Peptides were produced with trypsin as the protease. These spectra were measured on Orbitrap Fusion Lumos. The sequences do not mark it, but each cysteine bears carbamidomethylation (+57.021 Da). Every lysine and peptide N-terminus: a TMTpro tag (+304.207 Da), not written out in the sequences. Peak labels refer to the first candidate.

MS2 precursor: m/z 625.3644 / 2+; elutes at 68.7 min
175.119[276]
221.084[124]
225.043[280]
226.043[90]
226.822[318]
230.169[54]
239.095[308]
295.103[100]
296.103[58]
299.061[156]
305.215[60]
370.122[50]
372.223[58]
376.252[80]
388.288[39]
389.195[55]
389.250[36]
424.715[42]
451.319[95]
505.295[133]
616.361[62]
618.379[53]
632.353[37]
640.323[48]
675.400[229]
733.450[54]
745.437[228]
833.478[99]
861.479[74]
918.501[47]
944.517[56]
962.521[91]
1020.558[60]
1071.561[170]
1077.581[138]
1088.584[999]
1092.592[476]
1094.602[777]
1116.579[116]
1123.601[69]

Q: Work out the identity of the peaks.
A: 175.119 -> y1+, 305.215 -> intact tag, 372.223 -> y3-NH3+, 376.252 -> b1+, 389.250 -> y3+, 505.295 -> b2+, 616.361 -> p-H2O++, 618.379 -> b3+, 632.353 -> y5+, 675.400 -> b4+, 745.437 -> y6+, 861.479 -> b5+, 944.517 -> b6-H2O+, 962.521 -> b6+

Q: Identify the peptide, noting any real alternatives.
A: AELGWTIR [99%]

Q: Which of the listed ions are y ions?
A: y1, y3, y5 and y6.